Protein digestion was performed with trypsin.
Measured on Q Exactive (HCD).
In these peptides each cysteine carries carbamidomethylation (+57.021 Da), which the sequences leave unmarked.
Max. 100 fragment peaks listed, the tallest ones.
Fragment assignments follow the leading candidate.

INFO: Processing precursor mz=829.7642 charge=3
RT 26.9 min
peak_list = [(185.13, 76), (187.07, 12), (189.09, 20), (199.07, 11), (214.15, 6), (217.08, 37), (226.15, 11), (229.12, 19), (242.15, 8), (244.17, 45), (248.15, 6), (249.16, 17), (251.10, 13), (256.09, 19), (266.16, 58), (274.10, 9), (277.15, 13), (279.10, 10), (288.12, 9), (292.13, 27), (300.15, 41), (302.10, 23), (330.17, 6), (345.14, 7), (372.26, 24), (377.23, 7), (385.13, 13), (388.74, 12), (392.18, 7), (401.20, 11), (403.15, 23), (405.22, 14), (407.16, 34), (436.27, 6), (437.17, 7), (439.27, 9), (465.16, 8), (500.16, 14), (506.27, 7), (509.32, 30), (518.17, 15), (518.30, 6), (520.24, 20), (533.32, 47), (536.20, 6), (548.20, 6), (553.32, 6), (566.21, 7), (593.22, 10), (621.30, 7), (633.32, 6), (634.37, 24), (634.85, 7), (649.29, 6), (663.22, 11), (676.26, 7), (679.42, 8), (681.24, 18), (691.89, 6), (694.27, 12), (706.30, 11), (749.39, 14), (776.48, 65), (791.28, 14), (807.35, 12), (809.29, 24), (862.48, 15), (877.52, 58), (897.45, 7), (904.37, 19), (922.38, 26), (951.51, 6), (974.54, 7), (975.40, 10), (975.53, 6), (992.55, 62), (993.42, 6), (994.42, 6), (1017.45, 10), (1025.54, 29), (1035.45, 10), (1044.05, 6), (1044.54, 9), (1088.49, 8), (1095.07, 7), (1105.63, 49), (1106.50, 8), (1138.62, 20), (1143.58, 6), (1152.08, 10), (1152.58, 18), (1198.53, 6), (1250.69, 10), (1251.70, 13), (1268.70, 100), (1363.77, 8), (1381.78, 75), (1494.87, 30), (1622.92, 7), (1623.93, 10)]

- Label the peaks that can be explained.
  b2: 185.13
GE internal: 187.07
DT-CO internal: 189.09
DT-H2O internal: 199.07
QI-CO internal: 214.15
DT internal: 217.08
y2-H2O: 226.15
ID internal: 229.12
QI internal: 242.15
y2: 244.17
IY-CO internal: 249.16
DY-CO internal: 251.10
DTG-H2O internal: 256.09
HK internal: 266.16
DTG internal: 274.10
IY internal: 277.15
DY internal: 279.10
TGE internal: 288.12
YQ internal: 292.13
b3: 300.15
GED internal: 302.10
IDT internal: 330.17
y3: 372.26
y7 2+: 388.74
YID internal: 392.18
b4: 401.20
DTGE internal: 403.15
DYQ internal: 407.16
GIHK internal: 436.27
y8 2+: 439.27
GEDY internal: 465.16
y4: 509.32
YQII internal: 518.30
DYQI internal: 520.24
PGIHK internal: 533.32
EDYQ internal: 536.20
y10 2+: 553.32
y11 2+: 634.85
y6: 679.42
y7: 776.48
y8: 877.52
y9-H2O: 974.54
b9-H2O: 975.40
y9: 992.55
b9: 993.42
b9 M+1: 994.42
y18 2+: 1044.05
y18 2+ M+1: 1044.54
b10-H2O: 1088.49
y10: 1105.63
b10: 1106.50
y20-NH3 2+: 1143.58
y20 2+: 1152.08
y20 2+ M+1: 1152.58
y11-H2O: 1250.69
y11-H2O M+1: 1251.70
y11: 1268.70
y12-H2O: 1363.77
y12: 1381.78
y13: 1494.87
y14: 1622.92
y14 M+1: 1623.93

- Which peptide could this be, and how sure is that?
  AIDTGEDYQIIYIDTPGIHKPK, confident, 99%

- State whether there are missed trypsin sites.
  Zero.

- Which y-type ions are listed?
  y2, y3, y4, y6, y7, y8, y9, y10, y11, y12, y13, y14, y18 and y20.

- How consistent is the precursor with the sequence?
  Calculation gives m/z 829.7637, hence an error of +0.6 ppm.